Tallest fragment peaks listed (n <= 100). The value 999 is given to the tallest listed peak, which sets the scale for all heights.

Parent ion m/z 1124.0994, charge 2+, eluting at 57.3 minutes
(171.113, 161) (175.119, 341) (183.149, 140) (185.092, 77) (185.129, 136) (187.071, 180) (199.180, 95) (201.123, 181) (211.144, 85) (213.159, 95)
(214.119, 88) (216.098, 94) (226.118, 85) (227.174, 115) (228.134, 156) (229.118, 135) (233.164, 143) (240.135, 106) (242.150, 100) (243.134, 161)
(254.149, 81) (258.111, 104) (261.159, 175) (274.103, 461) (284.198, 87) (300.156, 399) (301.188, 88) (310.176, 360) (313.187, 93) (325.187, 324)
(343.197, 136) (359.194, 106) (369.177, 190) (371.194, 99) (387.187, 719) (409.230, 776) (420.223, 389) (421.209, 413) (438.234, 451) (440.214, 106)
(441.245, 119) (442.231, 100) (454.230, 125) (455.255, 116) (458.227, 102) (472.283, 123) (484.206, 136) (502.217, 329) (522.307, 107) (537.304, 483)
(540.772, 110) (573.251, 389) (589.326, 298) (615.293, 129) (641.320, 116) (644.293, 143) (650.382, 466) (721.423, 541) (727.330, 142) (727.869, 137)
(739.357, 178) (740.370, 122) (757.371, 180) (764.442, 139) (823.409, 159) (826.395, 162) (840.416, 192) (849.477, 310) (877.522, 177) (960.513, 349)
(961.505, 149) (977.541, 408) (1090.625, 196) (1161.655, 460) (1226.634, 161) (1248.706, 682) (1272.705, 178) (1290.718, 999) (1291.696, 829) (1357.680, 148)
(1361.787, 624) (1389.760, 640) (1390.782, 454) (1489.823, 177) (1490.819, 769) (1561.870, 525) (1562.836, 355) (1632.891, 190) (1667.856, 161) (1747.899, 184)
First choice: unknown

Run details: Digested with trypsin. Instrument for these spectra: Q Exactive.